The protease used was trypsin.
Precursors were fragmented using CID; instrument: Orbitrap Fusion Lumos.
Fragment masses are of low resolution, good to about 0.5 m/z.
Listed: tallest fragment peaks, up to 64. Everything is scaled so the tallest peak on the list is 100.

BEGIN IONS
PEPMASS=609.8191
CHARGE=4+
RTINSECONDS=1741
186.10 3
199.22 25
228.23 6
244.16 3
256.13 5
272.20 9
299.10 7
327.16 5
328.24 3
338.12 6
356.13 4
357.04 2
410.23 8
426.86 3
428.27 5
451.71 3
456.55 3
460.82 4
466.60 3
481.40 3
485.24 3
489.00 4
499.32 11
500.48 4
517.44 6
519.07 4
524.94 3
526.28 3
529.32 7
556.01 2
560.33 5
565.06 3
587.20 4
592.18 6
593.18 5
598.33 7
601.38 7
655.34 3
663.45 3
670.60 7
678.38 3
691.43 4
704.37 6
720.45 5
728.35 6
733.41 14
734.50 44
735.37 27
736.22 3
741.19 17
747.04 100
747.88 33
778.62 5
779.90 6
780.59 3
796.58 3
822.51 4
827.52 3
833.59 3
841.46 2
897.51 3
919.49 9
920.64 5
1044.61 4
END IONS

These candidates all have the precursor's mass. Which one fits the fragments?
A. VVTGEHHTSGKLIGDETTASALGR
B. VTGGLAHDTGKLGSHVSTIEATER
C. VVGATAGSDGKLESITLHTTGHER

It's C: VVGATAGSDGKLESITLHTTGHER.

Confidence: 0.99
Identified fragments: 199.22 -> b2 | 228.23 -> a3 | 256.13 -> b3 | 327.16 -> b4 | 428.27 -> b5 | 499.32 -> b6 | 500.48 -> b6 13C | 747.04 -> y22^3 | 897.51 -> y16^2 | 919.49 -> b19^2